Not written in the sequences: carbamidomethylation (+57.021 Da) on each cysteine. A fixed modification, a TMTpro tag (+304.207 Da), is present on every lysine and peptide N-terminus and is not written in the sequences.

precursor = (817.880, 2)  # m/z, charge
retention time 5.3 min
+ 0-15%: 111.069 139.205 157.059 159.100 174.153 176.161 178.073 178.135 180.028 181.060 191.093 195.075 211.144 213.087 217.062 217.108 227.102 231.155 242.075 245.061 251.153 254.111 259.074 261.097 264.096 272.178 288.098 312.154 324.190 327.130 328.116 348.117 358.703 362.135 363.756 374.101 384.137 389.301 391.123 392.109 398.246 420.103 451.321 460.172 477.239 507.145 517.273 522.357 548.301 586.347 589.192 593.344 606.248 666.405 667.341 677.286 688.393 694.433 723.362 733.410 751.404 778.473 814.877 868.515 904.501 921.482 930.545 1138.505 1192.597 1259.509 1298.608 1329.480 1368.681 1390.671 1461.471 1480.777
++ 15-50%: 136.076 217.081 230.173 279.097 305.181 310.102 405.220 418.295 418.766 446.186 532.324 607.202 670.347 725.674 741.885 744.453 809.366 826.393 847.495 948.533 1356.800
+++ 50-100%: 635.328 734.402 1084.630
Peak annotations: 548.301 = b2 +QD | 635.328 = b3 +S | 734.402 = b4 +V | 847.495 = b5 +I | 948.533 = b6 +T | 1192.597 = b8 +DE | 279.097 = y2-NH3 | 809.366 = prec-NH3++ | 136.076 = imm(Y)
Possible sequences:
#1 QDSVITDEM(+15.99)NY, 0.95
Modified residues: oxidation on M9; Elemental formula: C62[13C]7H108N14[15N]2O27S; Explained intensity: 25%; Cleavages seen: 6 of 10; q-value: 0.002; Source protein: Glutamate--cysteine ligase catalytic subunit (GCLC, P48506); Position in protein: 589-599; Organism: Homo sapiens; Observed mass: 1633.745 Da; Specificity: one end was not made by the enzyme

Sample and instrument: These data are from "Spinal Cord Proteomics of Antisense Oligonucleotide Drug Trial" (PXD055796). Sample source (organism): Homo sapiens. Conditions of this sample: run type: fraction series; material: spinal cord tissue; extract: high-pH reversed-phase peptide fraction; fraction: 28. The proteins underwent trypsin digestion. Setup: Orbitrap Astral, HCD.